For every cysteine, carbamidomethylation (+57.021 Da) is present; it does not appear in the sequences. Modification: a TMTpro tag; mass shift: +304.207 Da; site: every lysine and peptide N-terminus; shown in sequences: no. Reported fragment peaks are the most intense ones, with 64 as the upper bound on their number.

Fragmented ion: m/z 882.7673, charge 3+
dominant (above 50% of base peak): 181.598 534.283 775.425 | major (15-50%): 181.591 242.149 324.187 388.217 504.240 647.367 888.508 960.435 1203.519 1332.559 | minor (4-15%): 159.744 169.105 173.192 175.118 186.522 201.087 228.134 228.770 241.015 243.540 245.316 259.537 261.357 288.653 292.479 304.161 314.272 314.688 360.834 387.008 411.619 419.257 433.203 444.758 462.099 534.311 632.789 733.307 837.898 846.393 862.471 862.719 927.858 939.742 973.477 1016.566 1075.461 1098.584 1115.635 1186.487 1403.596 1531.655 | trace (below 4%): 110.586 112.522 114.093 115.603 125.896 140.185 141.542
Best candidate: NDLQLQVQAEQDNLNDAEER
Match probability: 0.99
Could also be: none close
Calculated mass: 2645.2854 Da
Cleavages seen: 18 of 19
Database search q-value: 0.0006
Protein: Myosin-6 (Myh6, Q02566)
Location: 887-906
Taxon: Mus musculus
Measured neutral mass: 2645.280 Da
Residues the ladder does not order: N15-D16
Fragment matches: 175.118 y_1, 201.087 int(AE), 228.134 int(QV), 242.149 int(LQ), 304.161 y_2, 419.257 b_1, 433.203 y_3, 504.240 y_4, 534.283 b_2, 647.367 b_3, 733.307 y_6, 775.425 b_4, 846.393 y_7, 888.508 b_5, 960.435 y_8, 1016.566 b_6, 1075.461 y_9, 1115.635 b_7, 1186.487 y_10-NH3, 1203.519 y_10, 1332.559 y_11, 1403.596 y_12, 1531.655 y_13

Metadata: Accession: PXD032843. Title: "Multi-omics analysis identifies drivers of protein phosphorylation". The specimen is from Mus musculus. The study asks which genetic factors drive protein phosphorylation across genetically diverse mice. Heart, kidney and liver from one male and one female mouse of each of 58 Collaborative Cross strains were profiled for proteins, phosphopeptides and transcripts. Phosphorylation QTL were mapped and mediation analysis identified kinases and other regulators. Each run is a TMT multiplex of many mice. Experimental condition: strain: Collaborative Cross strains (mixed in multiplex); material: heart; treatment: fasted 6 hours; extract: Fe-NTA phosphopeptide enrichment; multiplexed samples: male and female mice of 58 Collaborative Cross strains plus pooled reference. Digestion protease: trypsin. Spectra were acquired by HCD fragmentation.